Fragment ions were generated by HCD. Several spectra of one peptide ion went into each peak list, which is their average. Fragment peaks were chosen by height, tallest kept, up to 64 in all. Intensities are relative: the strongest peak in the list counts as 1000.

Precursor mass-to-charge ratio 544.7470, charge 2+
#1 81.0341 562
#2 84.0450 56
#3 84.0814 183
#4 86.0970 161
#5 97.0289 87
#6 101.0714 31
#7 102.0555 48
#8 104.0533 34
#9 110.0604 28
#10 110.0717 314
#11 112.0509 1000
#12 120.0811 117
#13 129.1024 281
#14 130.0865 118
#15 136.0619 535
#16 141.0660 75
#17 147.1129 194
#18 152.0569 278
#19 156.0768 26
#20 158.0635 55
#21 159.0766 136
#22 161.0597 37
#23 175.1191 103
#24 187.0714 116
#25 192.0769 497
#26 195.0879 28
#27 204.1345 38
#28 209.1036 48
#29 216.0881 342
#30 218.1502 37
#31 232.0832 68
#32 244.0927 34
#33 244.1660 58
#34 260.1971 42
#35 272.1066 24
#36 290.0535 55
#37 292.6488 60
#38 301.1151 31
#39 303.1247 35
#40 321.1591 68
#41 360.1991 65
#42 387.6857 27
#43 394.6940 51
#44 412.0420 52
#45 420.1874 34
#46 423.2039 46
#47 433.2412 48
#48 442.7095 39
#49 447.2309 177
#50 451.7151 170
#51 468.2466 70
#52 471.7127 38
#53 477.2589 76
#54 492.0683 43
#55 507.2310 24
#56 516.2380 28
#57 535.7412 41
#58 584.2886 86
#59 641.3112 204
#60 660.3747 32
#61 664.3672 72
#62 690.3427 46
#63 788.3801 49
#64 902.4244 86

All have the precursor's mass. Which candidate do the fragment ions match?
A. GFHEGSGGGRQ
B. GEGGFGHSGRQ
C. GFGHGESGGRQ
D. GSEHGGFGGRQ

B fits best. Matching the b and y ions to the spectrum gives 4 for A, 16 for B, 5 for C and 3 for D.

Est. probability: 0.99
Labelled peaks: 110.0717 immonium H, 641.3112 y6, 447.2309 y4, 451.7151 y9 2+, 159.0766 a2, 120.0811 immonium F, 187.0714 b2, 902.4244 y9, 584.2886 y5, 321.1591 y6 2+, 360.1991 y3, 292.6488 y5 2+, 84.0450 immonium E-H2O, 394.6940 y7 2+, 788.3801 y7, 102.0555 immonium E, 423.2039 y8 2+, 535.7412 precursor-H2O 2+, 442.7095 y9-H2O 2+, 471.7127 b10 2+, 244.0927 b3, 101.0714 immonium Q, 301.1151 b4, 516.2380 y10 2+, 507.2310 y10-H2O 2+